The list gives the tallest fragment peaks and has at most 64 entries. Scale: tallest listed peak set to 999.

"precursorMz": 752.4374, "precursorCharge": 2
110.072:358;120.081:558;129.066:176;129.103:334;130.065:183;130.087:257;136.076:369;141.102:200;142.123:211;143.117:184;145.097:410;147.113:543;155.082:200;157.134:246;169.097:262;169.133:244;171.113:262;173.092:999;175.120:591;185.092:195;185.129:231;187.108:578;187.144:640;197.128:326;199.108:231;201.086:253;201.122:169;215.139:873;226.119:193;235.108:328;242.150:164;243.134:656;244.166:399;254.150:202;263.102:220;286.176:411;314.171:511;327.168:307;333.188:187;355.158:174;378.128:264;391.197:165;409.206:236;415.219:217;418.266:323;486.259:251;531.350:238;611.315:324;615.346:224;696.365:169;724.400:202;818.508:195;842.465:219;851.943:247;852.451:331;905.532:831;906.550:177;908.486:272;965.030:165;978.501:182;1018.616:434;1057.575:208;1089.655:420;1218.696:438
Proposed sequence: TAIEAISTK[Carboxymethyl]LGLTK
Estimated confidence: moderate
Measured neutral mass: 1502.860 Da
Interpreted peaks: 129.103: y1-H2O, 130.087: y1-NH3, 145.097: a2, 147.113: y1, 155.082: b2-H2O, 173.092: b2, 286.176: b3, 314.171: int. AIE, 415.219: b4, 418.266: y4, 486.259: b5, 531.350: y5, 818.508: y7, 905.532: y8, 1018.616: y9, 1089.655: y10, 1218.696: y11

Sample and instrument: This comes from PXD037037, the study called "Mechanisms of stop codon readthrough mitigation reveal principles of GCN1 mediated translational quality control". Organisms in this study: Caenorhabditis elegans and Homo sapiens. Protease used: trypsin. The instrument in this experiment was Q Exactive HF; ions were fragmented by HCD.